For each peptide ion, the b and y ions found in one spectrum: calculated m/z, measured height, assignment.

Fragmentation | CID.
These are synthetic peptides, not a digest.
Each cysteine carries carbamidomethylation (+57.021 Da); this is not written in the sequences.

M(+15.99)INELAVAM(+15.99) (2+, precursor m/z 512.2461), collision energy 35
pico 166.05 intens. 36 "y1"
pico 237.09 intens. 14 "y2"
pico 261.13 intens. 1 "b2"
pico 336.16 intens. 12 "y3"
pico 375.17 intens. 1 "b3"
pico 407.20 intens. 11 "y4"
pico 504.21 intens. 49 "b4"
pico 520.28 intens. 1 "y5"
pico 617.30 intens. 5 "b5"
pico 649.32 intens. 1 "y6"
pico 688.33 intens. 14 "b6"
pico 763.37 intens. 1 "y7"
pico 787.40 intens. 18 "b7"
pico 858.44 intens. 100 "b8"
pico 876.45 intens. 1 "y8"

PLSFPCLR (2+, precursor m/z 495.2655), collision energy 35
pico 175.12 intens. 1 "y1"
pico 211.14 intens. 18 "b2"
pico 273.15 intens. 1 "y4^2+"
pico 288.20 intens. 1 "y2"
pico 298.18 intens. 9 "b3"
pico 346.68 intens. 2 "y5^2+"
pico 390.20 intens. 1 "y6^2+"
pico 445.24 intens. 8 "b4"
pico 446.74 intens. 3 "y7^2+"
pico 448.23 intens. 1 "y3"
pico 542.30 intens. 1 "b5"
pico 545.29 intens. 48 "y4"
pico 692.35 intens. 17 "y5"
pico 702.33 intens. 1 "b6"
pico 779.39 intens. 100 "y6"
pico 815.41 intens. 1 "b7"
pico 892.47 intens. 8 "y7"

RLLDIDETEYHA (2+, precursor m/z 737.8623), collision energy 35
pico 227.11 intens. 11 "y2"
pico 270.19 intens. 1 "b2"
pico 363.71 intens. 1 "b6^2+"
pico 375.16 intens. 1 "y6^2+"
pico 383.28 intens. 2 "b3"
pico 390.18 intens. 16 "y3"
pico 428.23 intens. 1 "b7^2+"
pico 478.76 intens. 1 "b8^2+"
pico 489.21 intens. 1 "y8^2+"
pico 498.30 intens. 43 "b4"
pico 519.22 intens. 2 "y4"
pico 543.28 intens. 2 "b9^2+"
pico 546.73 intens. 1 "y9^2+"
pico 603.27 intens. 1 "y10^2+"
pico 611.39 intens. 7 "b5"
pico 620.27 intens. 10 "y5"
pico 624.81 intens. 2 "b10^2+"
pico 659.81 intens. 1 "y11^2+"
pico 693.34 intens. 83 "b11^2+"
pico 726.41 intens. 29 "b6"
pico 749.31 intens. 9 "y6"
pico 855.46 intens. 15 "b7"
pico 864.34 intens. 4 "y7"
pico 956.50 intens. 7 "b8"
pico 977.42 intens. 24 "y8"
pico 1085.55 intens. 63 "b9"
pico 1092.45 intens. 2 "y9"
pico 1205.53 intens. 1 "y10"
pico 1248.61 intens. 100 "b10"
pico 1318.62 intens. 1 "y11"
pico 1385.67 intens. 1 "b11"